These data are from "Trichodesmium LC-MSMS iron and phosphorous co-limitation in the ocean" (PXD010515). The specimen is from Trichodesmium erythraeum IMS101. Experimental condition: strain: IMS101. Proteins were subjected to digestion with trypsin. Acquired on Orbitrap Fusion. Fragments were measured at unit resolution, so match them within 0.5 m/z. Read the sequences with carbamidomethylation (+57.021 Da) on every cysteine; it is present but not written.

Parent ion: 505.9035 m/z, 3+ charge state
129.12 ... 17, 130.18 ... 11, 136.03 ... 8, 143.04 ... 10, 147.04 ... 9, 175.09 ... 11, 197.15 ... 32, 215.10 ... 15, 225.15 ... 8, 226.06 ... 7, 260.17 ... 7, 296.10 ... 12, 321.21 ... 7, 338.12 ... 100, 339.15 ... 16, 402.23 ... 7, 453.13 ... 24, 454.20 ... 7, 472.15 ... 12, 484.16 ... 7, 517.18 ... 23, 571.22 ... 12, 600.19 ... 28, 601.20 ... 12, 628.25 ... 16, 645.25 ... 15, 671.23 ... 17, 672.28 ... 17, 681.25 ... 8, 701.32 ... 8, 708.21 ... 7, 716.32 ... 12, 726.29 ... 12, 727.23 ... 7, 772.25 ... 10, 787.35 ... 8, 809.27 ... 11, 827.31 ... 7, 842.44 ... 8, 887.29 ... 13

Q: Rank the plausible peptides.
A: EIEEKDTAFDYR
Confidence in the match: near certain
Lower-ranked matches: -

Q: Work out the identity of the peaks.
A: 175.09 -> y1 +R, 338.12 -> y2 +Y, 453.13 -> y3 +D, 600.19 -> y4 +F, 671.23 -> y5 +A, 772.25 -> y6 +T, 887.29 -> y7 +D, 321.21 -> y2-NH3, 628.25 -> y10-H2O++, 484.16 -> b4-NH3, 726.29 -> b6-H2O, 827.31 -> b7-H2O, 215.10 -> a2, 136.03 -> Imm-Y, 454.20 -> y3 isotope, 601.20 -> y4 isotope

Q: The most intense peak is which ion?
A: Ion y2 is the peak at m/z 338.12: the last 2 residues (YR), charge 1+.

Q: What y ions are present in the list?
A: y1, y2, y3, y4, y5, y6 and y7.

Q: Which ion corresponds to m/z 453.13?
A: The peak at m/z 453.13 is y3: the last 3 residues (DYR), charge 1+.